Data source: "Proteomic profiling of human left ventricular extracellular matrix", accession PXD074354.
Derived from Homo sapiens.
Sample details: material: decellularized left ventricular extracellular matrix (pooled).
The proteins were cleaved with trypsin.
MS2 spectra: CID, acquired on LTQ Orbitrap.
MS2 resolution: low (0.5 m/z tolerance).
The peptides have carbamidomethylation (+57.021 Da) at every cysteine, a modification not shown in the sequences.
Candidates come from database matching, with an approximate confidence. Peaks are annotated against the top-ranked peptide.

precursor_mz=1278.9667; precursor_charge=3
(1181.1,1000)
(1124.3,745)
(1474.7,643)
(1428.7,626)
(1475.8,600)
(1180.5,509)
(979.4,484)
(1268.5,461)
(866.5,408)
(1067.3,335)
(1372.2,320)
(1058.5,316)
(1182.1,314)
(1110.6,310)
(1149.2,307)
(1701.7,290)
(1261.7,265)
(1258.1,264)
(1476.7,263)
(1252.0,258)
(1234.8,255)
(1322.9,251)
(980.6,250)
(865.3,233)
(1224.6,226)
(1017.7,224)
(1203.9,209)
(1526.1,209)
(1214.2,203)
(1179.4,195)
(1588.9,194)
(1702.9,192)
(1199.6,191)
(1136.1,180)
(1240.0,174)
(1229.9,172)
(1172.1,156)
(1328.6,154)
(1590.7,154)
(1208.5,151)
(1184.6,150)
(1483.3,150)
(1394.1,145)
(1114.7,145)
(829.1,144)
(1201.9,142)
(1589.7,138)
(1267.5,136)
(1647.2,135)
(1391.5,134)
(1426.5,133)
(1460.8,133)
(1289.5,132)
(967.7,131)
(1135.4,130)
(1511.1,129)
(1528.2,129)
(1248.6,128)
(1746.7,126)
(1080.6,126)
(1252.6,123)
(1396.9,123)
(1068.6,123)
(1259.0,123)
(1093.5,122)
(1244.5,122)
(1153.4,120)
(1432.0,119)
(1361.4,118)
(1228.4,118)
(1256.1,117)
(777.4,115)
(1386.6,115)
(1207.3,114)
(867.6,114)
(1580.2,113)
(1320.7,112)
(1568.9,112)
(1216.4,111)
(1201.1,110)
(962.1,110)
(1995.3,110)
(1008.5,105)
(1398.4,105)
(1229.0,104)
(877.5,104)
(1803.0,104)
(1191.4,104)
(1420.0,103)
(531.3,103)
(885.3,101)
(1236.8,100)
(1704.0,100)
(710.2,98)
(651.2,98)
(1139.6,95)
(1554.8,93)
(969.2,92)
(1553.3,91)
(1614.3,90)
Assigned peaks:
710.2: y(6)
865.3: y(8)-NH3
967.7: b(17)²⁺
979.4: y(9)
980.6: y(9) iso1
1058.5: b(19)-H2O²⁺
1067.3: b(19)²⁺
1124.3: b(20)²⁺
1181.1: b(21)²⁺
1191.4: y(11)
1229.9: b(22)²⁺
1244.5: b(12)
1258.1: b(23)²⁺
1320.7: y(12)
1322.9: b(24)²⁺
1372.2: b(25)²⁺
1391.5: b(13)
1428.7: b(26)²⁺
1474.7: y(14)
1475.8: y(14) iso1
1528.2: b(28)²⁺
1588.9: y(15)
1589.7: y(15) iso1
1701.7: y(16) or b(31)²⁺
Sequence: LGTIRPSSSVMN[Deamidated]M[Oxidation]HEIYTVLNPGEVLPTAFEASEK, 0.25; or LGTIRPSSSVM[Oxidation]N[Deamidated]MHEIYTVLNPGEVLPTAFEASEK, 0.25; or LGTIRPSSSVMNM[Oxidation]HEIYTVLN[Deamidated]PGEVLPTAFEASEK, 0.10; or LGTIRP[Oxidation]SSSVMN[Deamidated]MHEIYTVLNPGEVLPTAFEASEK, 0.10
The site of the modification is ambiguous.
Neutral mass: 3833.878 Da